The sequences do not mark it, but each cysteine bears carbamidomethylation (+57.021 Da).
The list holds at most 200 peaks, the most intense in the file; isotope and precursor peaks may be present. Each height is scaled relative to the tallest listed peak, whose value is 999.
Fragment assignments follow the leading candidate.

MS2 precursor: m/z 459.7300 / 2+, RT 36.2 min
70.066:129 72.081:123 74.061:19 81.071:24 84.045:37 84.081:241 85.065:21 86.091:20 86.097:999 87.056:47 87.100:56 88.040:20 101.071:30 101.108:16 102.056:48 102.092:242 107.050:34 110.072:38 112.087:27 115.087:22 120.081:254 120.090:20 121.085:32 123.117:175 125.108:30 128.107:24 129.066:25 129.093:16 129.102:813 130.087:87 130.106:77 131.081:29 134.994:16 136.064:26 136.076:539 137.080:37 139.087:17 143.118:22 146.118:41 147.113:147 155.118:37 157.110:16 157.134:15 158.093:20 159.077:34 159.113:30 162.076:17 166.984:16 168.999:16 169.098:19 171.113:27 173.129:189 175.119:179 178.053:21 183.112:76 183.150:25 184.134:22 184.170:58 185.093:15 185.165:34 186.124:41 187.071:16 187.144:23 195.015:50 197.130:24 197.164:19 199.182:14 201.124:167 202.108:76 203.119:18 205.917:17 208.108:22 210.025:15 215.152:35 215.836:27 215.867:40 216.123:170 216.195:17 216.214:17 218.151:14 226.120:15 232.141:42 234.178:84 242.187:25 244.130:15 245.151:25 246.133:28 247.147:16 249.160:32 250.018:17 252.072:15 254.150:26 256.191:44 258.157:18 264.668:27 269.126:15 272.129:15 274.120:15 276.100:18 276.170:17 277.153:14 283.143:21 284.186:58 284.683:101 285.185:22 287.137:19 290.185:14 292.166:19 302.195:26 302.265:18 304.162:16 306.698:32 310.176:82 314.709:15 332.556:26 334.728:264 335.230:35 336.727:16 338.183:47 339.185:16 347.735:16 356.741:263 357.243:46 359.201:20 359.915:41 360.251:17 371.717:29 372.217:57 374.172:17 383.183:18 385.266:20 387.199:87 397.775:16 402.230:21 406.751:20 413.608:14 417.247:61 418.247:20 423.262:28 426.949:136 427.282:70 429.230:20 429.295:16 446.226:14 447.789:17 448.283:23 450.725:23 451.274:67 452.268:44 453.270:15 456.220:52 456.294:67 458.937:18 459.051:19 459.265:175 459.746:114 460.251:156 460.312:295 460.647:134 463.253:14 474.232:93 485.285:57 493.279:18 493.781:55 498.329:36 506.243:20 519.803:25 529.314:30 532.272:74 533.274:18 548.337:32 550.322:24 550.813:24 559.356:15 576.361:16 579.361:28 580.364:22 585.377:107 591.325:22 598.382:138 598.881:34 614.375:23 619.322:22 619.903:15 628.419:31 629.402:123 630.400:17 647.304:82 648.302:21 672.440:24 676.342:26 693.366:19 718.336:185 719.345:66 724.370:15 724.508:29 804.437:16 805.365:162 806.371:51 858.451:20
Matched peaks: 175.119 [y1 +R]; 304.162 [y2 +E]; 417.247 [y3 +I]; 532.272 [y4 +D]; 647.304 [y5 +D]; 718.336 [y6 +A]; 805.365 [y7 +S]; 201.124 [b2 +LS]; 157.110 [y1-H2O]; 158.093 [y1-NH3]; 287.137 [y2-NH3]; 183.112 [b2-H2O]; 254.150 [b3-H2O]; 173.129 [a2]; 450.725 [precursor-H2O²⁺]; 84.045 [imm(E-H2O)]; 86.097 [imm(L/I)]; 88.040 [imm(D)]; 102.056 [imm(E)]; 112.087 [imm(R-NH3)]; 87.100 [imm(L/I) isotope]; 418.247 [y3 isotope]; 533.274 [y4 isotope]; 648.302 [y5 isotope]; 719.345 [y6 isotope]; 806.371 [y7 isotope]
Sequences that fit:
#1 LSADDIER [confident, 99%]
Theoretical neutral mass: 917.4454 Da
Error: +0.0 ppm
Share of listed intensity explained: 23%
Backbone bonds with an ion: 7 of 7
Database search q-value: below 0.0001
From protein: Molecular chaperones HSP70/HSC70, HSP70 superfamily (HSP, D7FZN2)
Residues: 513-520
Neutral mass: 917.445 Da

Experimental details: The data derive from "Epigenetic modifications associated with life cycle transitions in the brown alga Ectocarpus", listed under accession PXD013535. Sample species: Ectocarpus siliculosus. Conditions of this sample: strain: Ec32; material: histones from isolated nuclei; extract: acid-extracted histones, SDS-PAGE gel band, protease digest. Proteolysis: trypsin. Recorded with HCD fragmentation (instrument: Q Exactive HF-X).